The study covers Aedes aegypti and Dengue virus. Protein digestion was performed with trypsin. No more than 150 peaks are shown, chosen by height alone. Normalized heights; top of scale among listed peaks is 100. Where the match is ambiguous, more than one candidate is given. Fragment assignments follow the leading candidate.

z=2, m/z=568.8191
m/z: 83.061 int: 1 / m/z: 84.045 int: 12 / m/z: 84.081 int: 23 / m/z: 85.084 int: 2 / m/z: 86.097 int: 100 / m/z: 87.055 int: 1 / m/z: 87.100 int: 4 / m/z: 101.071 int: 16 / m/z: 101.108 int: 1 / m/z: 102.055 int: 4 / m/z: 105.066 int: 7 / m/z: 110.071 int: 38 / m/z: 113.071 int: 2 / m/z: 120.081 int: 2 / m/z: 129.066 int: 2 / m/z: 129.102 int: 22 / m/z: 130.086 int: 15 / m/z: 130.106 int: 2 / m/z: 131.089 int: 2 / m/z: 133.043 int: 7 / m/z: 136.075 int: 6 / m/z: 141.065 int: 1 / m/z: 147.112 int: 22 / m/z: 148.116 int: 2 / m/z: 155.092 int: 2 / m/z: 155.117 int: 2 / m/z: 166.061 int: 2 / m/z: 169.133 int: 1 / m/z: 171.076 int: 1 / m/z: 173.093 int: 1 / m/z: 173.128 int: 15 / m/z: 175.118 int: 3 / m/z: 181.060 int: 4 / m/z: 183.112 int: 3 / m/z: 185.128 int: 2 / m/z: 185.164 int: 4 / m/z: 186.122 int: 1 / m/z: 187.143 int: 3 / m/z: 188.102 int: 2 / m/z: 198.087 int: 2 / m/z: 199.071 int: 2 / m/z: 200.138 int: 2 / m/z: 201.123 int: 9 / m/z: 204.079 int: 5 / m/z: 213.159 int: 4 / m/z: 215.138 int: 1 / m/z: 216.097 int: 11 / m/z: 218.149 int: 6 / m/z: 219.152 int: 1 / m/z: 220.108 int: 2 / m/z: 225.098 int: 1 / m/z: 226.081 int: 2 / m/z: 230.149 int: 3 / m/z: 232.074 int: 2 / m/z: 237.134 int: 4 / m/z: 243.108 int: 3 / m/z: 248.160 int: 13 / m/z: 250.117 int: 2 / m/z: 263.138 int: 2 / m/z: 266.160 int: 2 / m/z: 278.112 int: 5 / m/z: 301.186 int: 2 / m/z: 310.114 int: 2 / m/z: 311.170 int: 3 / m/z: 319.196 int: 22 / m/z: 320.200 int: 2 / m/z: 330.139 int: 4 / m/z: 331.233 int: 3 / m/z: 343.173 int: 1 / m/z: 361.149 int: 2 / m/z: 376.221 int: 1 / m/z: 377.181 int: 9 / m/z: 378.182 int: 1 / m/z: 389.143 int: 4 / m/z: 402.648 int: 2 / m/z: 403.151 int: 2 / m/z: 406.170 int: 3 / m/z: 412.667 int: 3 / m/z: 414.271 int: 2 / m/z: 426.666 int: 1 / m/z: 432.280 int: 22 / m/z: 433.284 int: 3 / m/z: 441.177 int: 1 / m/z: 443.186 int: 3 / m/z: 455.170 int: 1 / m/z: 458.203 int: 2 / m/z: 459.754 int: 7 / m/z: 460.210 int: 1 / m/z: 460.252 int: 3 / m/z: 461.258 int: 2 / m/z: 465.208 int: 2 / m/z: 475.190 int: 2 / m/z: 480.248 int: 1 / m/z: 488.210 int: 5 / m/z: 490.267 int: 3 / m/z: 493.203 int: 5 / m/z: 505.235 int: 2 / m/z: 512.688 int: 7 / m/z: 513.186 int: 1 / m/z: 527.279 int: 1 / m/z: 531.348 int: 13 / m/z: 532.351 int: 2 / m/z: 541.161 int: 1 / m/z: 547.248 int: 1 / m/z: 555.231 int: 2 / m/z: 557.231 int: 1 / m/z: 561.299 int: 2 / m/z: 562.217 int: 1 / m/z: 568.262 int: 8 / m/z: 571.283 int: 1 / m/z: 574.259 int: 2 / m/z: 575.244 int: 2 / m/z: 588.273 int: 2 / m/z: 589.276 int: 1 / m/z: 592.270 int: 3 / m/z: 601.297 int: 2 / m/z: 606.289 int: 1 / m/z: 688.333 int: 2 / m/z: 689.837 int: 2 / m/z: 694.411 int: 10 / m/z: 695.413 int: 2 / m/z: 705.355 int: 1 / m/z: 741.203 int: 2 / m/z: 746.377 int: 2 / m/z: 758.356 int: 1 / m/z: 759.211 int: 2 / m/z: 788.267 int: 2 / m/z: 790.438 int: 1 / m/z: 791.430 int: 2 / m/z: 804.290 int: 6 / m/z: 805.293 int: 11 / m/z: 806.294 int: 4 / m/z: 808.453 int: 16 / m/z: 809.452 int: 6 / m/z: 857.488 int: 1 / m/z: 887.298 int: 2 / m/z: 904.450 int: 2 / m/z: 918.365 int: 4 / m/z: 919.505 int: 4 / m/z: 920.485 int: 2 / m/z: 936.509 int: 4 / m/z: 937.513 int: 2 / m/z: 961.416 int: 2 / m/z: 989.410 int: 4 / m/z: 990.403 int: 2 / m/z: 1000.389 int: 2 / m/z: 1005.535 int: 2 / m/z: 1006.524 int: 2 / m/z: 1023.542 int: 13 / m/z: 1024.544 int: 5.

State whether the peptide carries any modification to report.
No, there is none to report.

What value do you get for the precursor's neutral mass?
1135.624 Da; that is (m/z − 1.00728) times 2.

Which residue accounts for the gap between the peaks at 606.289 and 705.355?
gap=99.066; residue=valine (V); residue mass=99.068

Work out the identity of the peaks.
147.112: y1, 248.160: y2, 319.196: y3, 432.280: y4, 531.348: y5, 694.411: y6, 808.453: y7, 936.509: y8, 1023.542: y9, 201.123: b2, 606.289: b5, 705.355: b6, 129.102: y1-H2O, 130.086: y1-NH3, 230.149: y2-H2O, 414.271: y4-H2O, 790.438: y7-H2O, 791.430: y7-NH3, 459.754: y8-H2O++, 1005.535: y9-H2O, 1006.524: y9-NH3, 183.112: b2-H2O, 311.170: b3-H2O, 588.273: b5-H2O, 688.333: b6-NH3, 173.128: a2, 301.186: a3, 173.093: int(AT), 185.128: int(IA), 185.164: int(VI-CO), 188.102: int(SQ-CO), 198.087: int(SQ-H2O), 213.159: int(VI), 216.097: int(SQ), 243.108: int(QN), 250.117: int(NY-CO), 263.138: int(YV), 278.112: int(NY), 330.139: int(SQN), 376.221: int(YVI), 377.181: int(NYV), 406.170: int(QNY), 490.267: int(NYVI), 493.203: int(SQNY), 505.235: int(QNYV), 84.045: Q-NH3 immonium, 84.081: K-NH3 immonium, 86.097: L/I immonium, 87.055: N immonium, 101.071: Q immonium, 101.108: K immonium, 136.075: Y immonium, 85.084: K-NH3 immonium isotope, 87.100: L/I immonium isotope, 130.106: y1-H2O isotope, 131.089: y1-NH3 isotope, 148.116: y1 isotope, 320.200: y3 isotope, 378.182: int(NYV) isotope, 433.284: y4 isotope, 460.252: y8-H2O++ isotope, 532.351: y5 isotope, 695.413: y6 isotope, 809.452: y7 isotope, 937.513: y8 isotope, 1024.544: y9 isotope

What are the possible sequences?
* ISQNYVIATK | firm, 99%